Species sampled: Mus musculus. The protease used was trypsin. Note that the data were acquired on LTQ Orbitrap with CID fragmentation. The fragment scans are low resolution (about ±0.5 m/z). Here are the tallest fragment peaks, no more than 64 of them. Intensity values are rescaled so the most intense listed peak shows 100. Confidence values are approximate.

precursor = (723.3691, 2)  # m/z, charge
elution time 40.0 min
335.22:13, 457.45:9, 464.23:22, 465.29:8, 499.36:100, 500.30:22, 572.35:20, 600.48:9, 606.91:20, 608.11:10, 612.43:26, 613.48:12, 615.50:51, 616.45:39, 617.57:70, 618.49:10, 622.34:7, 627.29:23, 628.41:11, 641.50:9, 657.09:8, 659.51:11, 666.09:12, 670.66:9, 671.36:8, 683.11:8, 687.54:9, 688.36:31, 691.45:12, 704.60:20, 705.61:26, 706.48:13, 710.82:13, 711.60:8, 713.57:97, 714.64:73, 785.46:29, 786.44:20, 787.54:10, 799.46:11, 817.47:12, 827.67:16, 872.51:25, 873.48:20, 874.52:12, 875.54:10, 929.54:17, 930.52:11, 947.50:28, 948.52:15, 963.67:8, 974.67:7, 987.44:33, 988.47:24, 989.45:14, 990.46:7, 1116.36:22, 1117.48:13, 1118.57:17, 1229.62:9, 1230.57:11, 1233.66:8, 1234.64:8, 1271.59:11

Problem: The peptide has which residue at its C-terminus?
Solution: Arginine (R)

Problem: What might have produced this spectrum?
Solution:
#1 VLSGDM[Oxidation]SQLPAGVR, probable

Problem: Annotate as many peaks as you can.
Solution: y5 499.36, y12^2 617.57, b7-H2O 688.36, b9 947.50, y6 612.43, y5 iso1 500.30, b9-H2O 929.54, y8 827.67, b9 iso1 948.52, b8-NH3 817.47, y6 iso1 613.48, b13 1271.59, b9-H2O iso1 930.52, y12 1233.66, y9 974.67

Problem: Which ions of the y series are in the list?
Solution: y5, y6, y8, y9 and y12.

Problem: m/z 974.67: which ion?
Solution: m/z 974.67, ion y9, the last 9 residues (MSQLPAGVR), charge 1+.

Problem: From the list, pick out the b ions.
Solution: b9 and b13.